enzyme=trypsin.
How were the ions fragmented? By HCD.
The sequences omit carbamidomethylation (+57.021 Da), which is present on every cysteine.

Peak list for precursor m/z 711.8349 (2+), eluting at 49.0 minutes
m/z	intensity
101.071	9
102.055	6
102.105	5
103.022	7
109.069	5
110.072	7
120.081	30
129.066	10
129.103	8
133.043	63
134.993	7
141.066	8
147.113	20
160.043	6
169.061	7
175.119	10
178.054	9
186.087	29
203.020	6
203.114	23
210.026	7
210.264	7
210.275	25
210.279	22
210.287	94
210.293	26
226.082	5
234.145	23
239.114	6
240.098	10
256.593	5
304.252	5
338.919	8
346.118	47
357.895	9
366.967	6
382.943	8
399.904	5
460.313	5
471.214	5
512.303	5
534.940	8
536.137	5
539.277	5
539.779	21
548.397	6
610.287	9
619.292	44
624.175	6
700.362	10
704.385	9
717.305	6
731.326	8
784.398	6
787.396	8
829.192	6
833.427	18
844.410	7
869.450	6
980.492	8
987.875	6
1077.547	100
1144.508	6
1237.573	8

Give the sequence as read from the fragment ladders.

Precursor record: m/z 711.8349 | charge 2+ | neutral mass 1421.655 Da.

y series (read from the C-terminus; start 19.018, water plus a proton):
y1 147.113: +128.095 = K
y2 234.145: +87.032 = S
y4 460.313: +226.168 = tentatively L/I + L/I
y6 704.385: +244.072 = a gap consistent with D + E, or M(+15.99) + P
y7 833.427: +129.042 = E
y8 980.492: +147.065 = F
y9 1077.547: +97.055 = P
y10 1237.573: +160.026 = C(+57.02)
Going from the last y ion to the whole peptide (MH+): 185.09 = a gap consistent with A + N, or G + Q

b series, read from the N-terminus, beginning at a proton (1.007):
b2 186.087: +185.080 = a gap consistent with A + N, or G + Q
b3 346.118: +160.031 = C(+57.02)

These singly charged ions give only part of the sequence: <185.080>CPFE<244.072><226.168>SK.

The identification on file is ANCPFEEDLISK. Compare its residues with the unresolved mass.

AN accounts for the 185.080 gap (calc. 185.080).
ED accounts for the 244.072 gap (calc. 244.070).
LI accounts for the 226.168 gap (calc. 226.168).
Peptide mass: 1421.650 Da (calculated).

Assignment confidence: secure
Labelled peaks:
- 102.055: imm. E
- 120.081: imm. F
- 129.103: y1-18
- 133.043: imm. C(cam)
- 147.113: y1
- 169.061: b2-17
- 186.087: b2
- 234.145: y2
- 346.118: b3
- 460.313: y4
- 539.277: y9(2+)
- 610.287: y10-18(2+)
- 619.292: y10(2+)
- 704.385: y6
- 731.326: PFEEDL internal
- 833.427: y7
- 980.492: y8
- 1077.547: y9
- 1237.573: y10